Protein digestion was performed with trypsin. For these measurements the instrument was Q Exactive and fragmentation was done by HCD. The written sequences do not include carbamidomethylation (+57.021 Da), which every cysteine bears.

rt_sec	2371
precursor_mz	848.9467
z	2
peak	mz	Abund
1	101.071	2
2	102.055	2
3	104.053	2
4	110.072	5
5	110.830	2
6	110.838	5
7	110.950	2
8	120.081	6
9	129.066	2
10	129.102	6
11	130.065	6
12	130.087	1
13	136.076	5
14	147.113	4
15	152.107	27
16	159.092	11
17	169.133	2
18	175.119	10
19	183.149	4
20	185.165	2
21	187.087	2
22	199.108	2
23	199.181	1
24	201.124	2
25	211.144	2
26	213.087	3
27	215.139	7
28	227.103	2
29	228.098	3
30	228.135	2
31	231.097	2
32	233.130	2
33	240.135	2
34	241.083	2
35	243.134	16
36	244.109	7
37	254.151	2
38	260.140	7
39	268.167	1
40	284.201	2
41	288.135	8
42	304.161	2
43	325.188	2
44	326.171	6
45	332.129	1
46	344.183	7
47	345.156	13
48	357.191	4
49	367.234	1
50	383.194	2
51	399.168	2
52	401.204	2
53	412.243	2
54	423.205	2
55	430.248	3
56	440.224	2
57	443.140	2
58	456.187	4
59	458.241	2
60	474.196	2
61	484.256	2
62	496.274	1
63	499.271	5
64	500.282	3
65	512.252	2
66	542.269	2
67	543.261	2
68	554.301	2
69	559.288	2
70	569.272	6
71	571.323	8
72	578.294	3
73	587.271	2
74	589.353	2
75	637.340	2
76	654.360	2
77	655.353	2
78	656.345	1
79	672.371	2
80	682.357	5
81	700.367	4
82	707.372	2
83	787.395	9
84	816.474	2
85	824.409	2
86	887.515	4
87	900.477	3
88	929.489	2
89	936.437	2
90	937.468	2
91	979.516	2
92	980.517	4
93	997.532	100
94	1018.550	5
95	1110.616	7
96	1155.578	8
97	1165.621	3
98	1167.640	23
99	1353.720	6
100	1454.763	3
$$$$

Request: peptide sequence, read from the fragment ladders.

The precursor appears at m/z 848.9467 with charge 2+; its neutral mass is 1695.879 Da.

y series, reading in from the C-terminus, initial value water plus a proton (19.018):
y1 175.119: +156.101 = R
y2 304.161: +129.042 = E
y? 500.282: +196.121 = a gap that could be P + V
y? 571.323: +71.041 = A
y? 787.395: +216.072 = a gap that could be D + T, or E + S
y? 900.477: +113.082 = L/I
y? 1110.616: +210.139 = a gap that could be L/I + P
y? 1167.640: +57.024 = G
y? 1353.720: +186.080 = W
y? 1454.763: +101.043 = T
Between the last y ion and the whole peptide (MH+): 242.12 = a gap that could be E + L/I, or K + N

b ions read from the N-terminal end; the starting point is a proton (1.007):
b2 243.134: +242.127 = a gap that could be E + L/I, or K + N
b3 344.183: +101.049 = T
b? 700.367: +356.184 = an unassigned stretch
b? 997.532: +297.165 = an unassigned stretch

Between the cleavages of b 700.367 and y 1110.616, by the precursor mass: 113.09 = L/I
Between the cleavages of b 700.367 and y 900.477, by the precursor mass: 97.05 = P
Between the cleavages of b 997.532 and y 787.395, by the precursor mass: 87.03 = S
Between the cleavages of b 997.532 and y 571.323, by the precursor mass: 129.04 = E

Sequence with mass gaps: <gap 242.127>TWGLPLSEA<gap 196.121>ER. Read L as L or I.

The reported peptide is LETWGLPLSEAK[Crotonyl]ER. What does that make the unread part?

- LE: calculated 242.127, observed 242.127
- K[Crotonyl]: calculated 196.121, observed 196.121
Whole peptide: calculated 1695.883 Da, measured 1695.879.

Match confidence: 0.99
What each peak is:
102.055: imm E
159.092: imm W
175.119: y1
183.149: int LP-CO
201.124: int LS
211.144: int LP
213.087: int ET-H2O
215.139: a2
231.097: int ET
243.134: b2
244.109: int WG
260.140: int TW-CO
268.167: int AK[Crotonyl]
288.135: int TW
304.161: y2
326.171: b3-H2O
344.183: b3
345.156: int TWG
357.191: int WGL
401.204: int LSEA
458.241: int TWGL
474.196: int ETWG
499.271: y8 2+
500.282: y3
512.252: b4-H2O
569.272: b5-H2O
571.323: y4
672.371: a6
682.357: b6-H2O
700.367: b6
787.395: y6
900.477: y7
979.516: b9-H2O
997.532: b9
1110.616: y9
1167.640: y10
1353.720: y11
1454.763: y12